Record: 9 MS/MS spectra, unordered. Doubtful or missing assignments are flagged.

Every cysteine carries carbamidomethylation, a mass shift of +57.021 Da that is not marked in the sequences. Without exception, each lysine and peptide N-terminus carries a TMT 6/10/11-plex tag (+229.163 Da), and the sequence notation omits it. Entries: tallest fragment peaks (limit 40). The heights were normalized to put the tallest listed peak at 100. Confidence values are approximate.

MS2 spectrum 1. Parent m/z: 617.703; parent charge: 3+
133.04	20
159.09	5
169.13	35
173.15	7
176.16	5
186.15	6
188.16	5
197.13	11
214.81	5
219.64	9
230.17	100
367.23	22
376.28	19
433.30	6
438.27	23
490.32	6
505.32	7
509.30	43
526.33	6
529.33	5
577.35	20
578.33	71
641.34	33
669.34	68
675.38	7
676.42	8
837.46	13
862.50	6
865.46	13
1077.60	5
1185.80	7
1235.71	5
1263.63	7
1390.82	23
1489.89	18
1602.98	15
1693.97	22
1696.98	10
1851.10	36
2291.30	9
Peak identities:
| m/z | ion |
|---|---|
| 376.28 | y1 +K |
| 505.32 | y2 +E |
| 1851.10 | precursor |
| 230.17 | whole tag |
Top hit: ANFENLAKEK
Reliability: 0.60

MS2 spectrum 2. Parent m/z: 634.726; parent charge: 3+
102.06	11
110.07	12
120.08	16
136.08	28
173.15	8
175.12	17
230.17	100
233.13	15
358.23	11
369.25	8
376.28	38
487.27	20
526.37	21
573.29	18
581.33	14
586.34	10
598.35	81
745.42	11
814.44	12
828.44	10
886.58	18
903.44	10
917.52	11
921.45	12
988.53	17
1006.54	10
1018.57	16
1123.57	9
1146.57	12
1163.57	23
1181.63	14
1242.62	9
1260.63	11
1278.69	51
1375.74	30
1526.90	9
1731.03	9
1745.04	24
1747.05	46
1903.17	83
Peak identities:
| m/z | ion |
|---|---|
| 376.28 | y1 +K |
| 358.23 | b1 +Q |
| 487.27 | b2 +E |
| 586.34 | b3 +V |
| 828.44 | b5 +QN |
| 1526.90 | b9 |
| 102.06 | Imm-E |
| 230.17 | whole tag |
Top hit: QEVQNLIKDK
Reliability: 0.90
Intensity explained: 24%; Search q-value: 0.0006; Organism: Homo sapiens; Stretches of unproven order: Q4-N5, L6-D9

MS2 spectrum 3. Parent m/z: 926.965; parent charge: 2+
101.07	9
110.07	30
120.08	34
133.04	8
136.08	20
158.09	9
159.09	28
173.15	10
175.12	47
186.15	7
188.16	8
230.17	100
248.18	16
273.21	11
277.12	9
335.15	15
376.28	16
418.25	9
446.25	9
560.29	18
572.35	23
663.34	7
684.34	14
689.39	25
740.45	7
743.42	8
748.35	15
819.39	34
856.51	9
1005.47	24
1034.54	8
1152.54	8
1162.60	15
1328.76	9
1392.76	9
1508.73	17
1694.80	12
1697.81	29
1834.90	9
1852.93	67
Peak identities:
| m/z | ion |
|---|---|
| 175.12 | y1 +R |
| 572.35 | y5 |
| 1034.54 | y8 +WFE |
| 1162.60 | y10 +GA |
| 1508.73 | y13 +TNM |
| 446.25 | b2 +DT |
| 560.29 | b3 +N |
| 748.35 | b5 +MG |
| 819.39 | b6 +A |
| 1005.47 | b7 +W |
| 1152.54 | b8 +F |
| 158.09 | y1-NH3 |
| 418.25 | a2 |
| 1852.93 | precursor |
| 101.07 | Imm-Q |
| 120.08 | Imm-F |
| 159.09 | Imm-W |
| 230.17 | whole tag |
Top hit: DTNMGAWFEAQVVR
Reliability: 0.99
Intensity explained: 62%; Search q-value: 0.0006; Organism: Homo sapiens; Stretches of unproven order: A10-V13

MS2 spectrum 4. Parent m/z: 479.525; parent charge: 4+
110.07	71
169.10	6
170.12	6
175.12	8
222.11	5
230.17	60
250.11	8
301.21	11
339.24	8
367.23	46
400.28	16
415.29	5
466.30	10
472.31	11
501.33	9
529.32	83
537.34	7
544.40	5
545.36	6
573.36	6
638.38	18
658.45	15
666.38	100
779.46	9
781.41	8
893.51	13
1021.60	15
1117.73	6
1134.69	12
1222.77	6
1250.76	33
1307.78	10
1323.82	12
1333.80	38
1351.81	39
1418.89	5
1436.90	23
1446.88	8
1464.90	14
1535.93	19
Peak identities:
| m/z | ion |
|---|---|
| 175.12 | y1 +R |
| 1021.60 | y7 |
| 1134.69 | y8 +L |
| 367.23 | b1 +H |
| 466.30 | b2 +V |
| 537.34 | b3 +A |
| 666.38 | b4 +E |
| 781.41 | b5 +D |
| 339.24 | a1 |
| 638.38 | a4 |
| 110.07 | Imm-H |
| 230.17 | whole tag |
Top hit: HVAEDLGKVFGER
Reliability: 0.99
Intensity explained: 46%; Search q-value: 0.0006; Organism: Homo sapiens; Stretches of unproven order: G7-E12

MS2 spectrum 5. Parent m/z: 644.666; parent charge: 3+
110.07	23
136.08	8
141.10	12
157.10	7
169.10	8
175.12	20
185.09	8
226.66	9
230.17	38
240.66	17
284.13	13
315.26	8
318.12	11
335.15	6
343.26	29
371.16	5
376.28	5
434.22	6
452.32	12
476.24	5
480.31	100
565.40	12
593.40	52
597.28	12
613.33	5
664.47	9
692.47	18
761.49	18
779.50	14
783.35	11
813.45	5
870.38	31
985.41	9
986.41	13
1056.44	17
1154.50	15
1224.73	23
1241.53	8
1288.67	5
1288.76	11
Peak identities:
| m/z | ion |
|---|---|
| 175.12 | y1 +R |
| 335.15 | y2 +C |
| 434.22 | y3 +V |
| 597.28 | y4 +Y |
| 783.35 | y6 +GE |
| 870.38 | y7 +S |
| 985.41 | y8 +D |
| 1056.44 | y9 +A |
| 343.26 | b1 +L |
| 480.31 | b2 +H |
| 240.66 | b2(2+) |
| 593.40 | b3 +L |
| 692.47 | b4 +V |
| 779.50 | b5 +S |
| 318.12 | y2-NH3 |
| 761.49 | b5-H2O |
| 315.26 | a1 |
| 452.32 | a2 |
| 565.40 | a3 |
| 664.47 | a4 |
| 141.10 | PA-CO internal |
| 157.10 | SP-CO internal |
| 169.10 | PA internal |
| 185.09 | SP internal |
| 284.13 | PAD internal |
| 371.16 | SPAD internal |
| 110.07 | Imm-H |
| 136.08 | Imm-Y |
| 230.17 | whole tag |
Top hit: LHLVSPADSGEYVCR
Reliability: 0.99
Intensity explained: 84%; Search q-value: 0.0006; Organism: Homo sapiens; Stretches of unproven order: G10-E11

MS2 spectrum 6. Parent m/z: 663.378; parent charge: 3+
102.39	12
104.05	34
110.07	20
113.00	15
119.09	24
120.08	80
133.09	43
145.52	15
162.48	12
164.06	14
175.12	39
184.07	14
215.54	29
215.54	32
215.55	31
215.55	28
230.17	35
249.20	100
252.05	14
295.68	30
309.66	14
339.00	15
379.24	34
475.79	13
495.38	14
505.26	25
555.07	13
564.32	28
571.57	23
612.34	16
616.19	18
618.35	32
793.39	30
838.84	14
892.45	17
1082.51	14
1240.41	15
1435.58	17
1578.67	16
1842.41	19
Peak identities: no assignments
Top hit: not identified

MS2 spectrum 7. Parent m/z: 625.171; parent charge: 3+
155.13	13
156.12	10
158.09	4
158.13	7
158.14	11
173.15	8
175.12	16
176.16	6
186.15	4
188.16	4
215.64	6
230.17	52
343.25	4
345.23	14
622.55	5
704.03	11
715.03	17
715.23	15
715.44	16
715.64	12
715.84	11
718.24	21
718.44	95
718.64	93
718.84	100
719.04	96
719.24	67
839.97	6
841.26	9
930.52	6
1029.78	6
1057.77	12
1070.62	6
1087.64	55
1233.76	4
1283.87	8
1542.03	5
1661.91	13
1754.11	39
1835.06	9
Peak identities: no assignments
Top hit: no peptide assigned

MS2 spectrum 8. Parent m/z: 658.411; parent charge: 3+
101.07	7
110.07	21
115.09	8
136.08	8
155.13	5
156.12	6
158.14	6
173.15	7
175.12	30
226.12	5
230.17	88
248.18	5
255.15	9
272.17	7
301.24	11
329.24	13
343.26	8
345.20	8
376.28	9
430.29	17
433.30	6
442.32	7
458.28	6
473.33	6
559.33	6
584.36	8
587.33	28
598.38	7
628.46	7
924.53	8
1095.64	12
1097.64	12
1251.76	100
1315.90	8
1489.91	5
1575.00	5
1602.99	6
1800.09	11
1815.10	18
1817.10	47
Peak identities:
| m/z | ion |
|---|---|
| 175.12 | y1 +R |
| 1489.91 | b7 |
| 1602.99 | b8 +I |
| 1575.00 | a8 |
| 230.17 | whole tag |
Top hit: MKEEVKGIPVR
Reliability: 0.65

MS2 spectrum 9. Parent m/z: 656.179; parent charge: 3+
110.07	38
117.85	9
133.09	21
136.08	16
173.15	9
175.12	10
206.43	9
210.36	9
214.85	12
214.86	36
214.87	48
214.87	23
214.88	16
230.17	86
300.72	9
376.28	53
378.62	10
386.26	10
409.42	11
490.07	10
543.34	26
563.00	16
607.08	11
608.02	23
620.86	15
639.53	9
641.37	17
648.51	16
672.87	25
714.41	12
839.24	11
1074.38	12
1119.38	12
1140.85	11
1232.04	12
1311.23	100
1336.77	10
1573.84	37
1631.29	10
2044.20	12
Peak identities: no assignments
Top hit: no peptide assigned

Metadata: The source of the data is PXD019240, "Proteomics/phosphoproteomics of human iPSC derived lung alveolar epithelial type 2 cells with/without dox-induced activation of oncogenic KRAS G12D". The sample is from Homo sapiens. Digested with trypsin. Run on Q Exactive HF-X. The peak lists were processed by MaxQuant, which moves fragments of known charge to their 1+ m/z.